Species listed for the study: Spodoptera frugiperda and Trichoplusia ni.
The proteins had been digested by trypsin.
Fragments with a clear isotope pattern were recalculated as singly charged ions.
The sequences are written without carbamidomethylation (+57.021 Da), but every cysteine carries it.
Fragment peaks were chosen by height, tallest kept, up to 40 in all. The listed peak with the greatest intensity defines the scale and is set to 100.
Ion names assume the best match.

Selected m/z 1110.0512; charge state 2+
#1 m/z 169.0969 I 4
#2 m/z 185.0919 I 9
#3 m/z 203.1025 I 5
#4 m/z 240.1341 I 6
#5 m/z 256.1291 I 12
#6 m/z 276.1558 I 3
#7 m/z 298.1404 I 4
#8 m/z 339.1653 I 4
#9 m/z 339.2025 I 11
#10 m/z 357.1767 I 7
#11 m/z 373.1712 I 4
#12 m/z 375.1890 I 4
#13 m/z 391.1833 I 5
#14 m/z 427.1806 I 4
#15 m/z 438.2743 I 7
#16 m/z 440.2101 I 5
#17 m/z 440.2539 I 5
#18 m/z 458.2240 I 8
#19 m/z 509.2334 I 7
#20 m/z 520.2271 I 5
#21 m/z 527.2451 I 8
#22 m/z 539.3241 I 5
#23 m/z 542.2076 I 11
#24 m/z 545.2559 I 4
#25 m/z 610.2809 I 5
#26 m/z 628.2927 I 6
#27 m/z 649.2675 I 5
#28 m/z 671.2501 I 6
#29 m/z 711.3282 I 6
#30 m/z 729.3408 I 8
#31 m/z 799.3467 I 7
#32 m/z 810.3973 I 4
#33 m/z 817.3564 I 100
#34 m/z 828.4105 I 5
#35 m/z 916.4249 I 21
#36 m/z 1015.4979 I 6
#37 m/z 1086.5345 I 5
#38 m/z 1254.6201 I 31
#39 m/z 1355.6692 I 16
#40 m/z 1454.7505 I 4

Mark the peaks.
169.0969 -> int. PA | 185.0919 -> b2-H2O | 203.1025 -> b2 | 240.1341 -> int. PAA | 256.1291 -> b3-H2O | 276.1558 -> y2 | 298.1404 -> int. PAE | 339.2025 -> int. PAAV | 357.1767 -> b4-H2O | 373.1712 -> y3-H2O | 375.1890 -> b4 | 391.1833 -> y3 | 427.1806 -> int. PAEE | 438.2743 -> int. PAAVV | 458.2240 -> b5-H2O | 520.2271 -> y4 | 542.2076 -> int. PAEED | 545.2559 -> b6-H2O | 649.2675 -> y5 | 671.2501 -> int. PAEEDE | 799.3467 -> y7-H2O | 817.3564 -> y7 | 916.4249 -> y8 | 1015.4979 -> y9 | 1086.5345 -> y10 | 1254.6201 -> y12 | 1355.6692 -> y13 | 1454.7505 -> y14

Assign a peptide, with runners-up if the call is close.
TTATTSTTVTPAAVVPAEEDEK (confident, 99%)